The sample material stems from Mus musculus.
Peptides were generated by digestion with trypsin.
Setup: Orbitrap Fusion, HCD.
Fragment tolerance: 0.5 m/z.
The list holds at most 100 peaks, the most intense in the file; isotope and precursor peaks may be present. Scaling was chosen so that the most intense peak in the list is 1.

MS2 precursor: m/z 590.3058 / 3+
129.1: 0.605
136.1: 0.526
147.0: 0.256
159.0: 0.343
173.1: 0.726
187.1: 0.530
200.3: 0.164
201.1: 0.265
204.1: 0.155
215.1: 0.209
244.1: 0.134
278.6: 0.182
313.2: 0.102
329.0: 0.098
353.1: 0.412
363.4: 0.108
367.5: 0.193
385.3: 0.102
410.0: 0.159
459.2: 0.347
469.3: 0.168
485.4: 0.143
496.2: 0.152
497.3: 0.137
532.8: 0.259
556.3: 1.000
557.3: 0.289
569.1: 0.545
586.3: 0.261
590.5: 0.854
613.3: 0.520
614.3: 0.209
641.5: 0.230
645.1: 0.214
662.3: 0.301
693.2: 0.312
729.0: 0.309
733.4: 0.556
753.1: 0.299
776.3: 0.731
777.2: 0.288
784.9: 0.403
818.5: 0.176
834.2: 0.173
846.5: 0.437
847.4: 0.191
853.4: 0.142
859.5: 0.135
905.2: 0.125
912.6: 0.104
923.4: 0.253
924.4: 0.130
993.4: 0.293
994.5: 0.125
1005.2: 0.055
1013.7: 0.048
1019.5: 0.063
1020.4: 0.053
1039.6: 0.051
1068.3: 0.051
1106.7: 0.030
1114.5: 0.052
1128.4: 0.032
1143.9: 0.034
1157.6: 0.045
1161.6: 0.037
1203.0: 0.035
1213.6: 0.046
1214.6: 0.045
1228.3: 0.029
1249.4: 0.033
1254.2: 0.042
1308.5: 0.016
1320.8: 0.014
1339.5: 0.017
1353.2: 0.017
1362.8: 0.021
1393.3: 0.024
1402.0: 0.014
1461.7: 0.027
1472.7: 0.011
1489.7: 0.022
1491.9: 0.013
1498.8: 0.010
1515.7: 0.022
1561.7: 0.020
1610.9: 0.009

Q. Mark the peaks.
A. 147.0 [y1 +K], 204.1 [y2 +G], 459.2 [y5 +PGT], 556.3 [y6 +P], 278.6 [y6²⁺], 613.3 [y7 +G], 776.3 [y8 +Y], 923.4 [y9 +M(+15.99)], 469.3 [y13³⁺], 784.9 [y14²⁺ +Y], 201.1 [b2 +SL], 733.4 [b6], 367.5 [b6²⁺], 846.5 [b7 +L], 993.4 [b8 +M(+15.99)], 1213.6 [b10 +YG], 129.1 [y1-H2O], 187.1 [y2-NH3], 1019.5 [y10-NH3], 173.1 [a2], 818.5 [a7], 136.1 [Y immonium], 557.3 [y6 isotope], 614.3 [y7 isotope], 777.2 [y8 isotope], 847.4 [b7 isotope], 924.4 [y9 isotope], 994.5 [b8 isotope]

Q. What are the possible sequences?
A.
  SLYRNVLM(+15.99)YGPPGTGK: 99%

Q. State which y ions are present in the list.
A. y1, y2, y5, y6, y7, y8, y9, y13 and y14.

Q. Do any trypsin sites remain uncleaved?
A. Number missed: 1, directly after R4.